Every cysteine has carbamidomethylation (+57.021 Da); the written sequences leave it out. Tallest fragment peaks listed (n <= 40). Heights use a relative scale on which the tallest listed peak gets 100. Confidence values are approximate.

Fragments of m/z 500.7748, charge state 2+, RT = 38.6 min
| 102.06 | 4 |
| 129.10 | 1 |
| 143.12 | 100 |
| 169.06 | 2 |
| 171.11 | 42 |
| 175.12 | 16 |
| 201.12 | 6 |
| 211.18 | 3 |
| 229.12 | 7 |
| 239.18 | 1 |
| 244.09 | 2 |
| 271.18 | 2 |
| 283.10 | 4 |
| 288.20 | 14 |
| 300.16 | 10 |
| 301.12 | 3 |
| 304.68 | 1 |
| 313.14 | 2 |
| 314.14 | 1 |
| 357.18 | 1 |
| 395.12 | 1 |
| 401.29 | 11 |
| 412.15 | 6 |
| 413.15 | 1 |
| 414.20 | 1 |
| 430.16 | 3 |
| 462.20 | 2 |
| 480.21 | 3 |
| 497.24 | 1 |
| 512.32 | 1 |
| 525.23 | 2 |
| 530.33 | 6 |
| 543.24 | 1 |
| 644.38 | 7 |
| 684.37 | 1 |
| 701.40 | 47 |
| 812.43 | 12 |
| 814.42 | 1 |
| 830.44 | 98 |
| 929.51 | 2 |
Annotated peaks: 175.12: y(1), 288.20: y(2), 401.29: y(3), 530.33: y(4), 644.38: y(5), 701.40: y(6), 830.44: y(7), 929.51: y(8), 171.11: b(2), 300.16: b(3), 357.18: b(4), 271.18: y(2)-NH3, 512.32: y(4)-H2O, 684.37: y(6)-NH3, 812.43: y(7)-H2O, 143.12: a(2), 201.12: internal VE-CO, 229.12: internal VE, 244.09: internal NE, 283.10: internal EGN-H2O, 301.12: internal EGN, 414.20: internal GNEI, 430.16: internal EGNE, 102.06: imm. E
Sequence: AVEGNEIIR
Conf.: 0.99
Error: +0.1 ppm; Intensity explained: 93%; Protein: Ribulose bisphosphate carboxylase large chain (rbcL, O03042); Residues: 438-446; Measured neutral mass: 999.535 Da; Termini: one end was not made by the enzyme

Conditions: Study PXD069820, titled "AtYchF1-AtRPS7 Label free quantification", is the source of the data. The origin of the sample is Arabidopsis thaliana. Sample details: material: whole seedlings; time: 11 days old. Proteins were proteolysed with trypsin. Instrument: Orbitrap Fusion Lumos, HCD.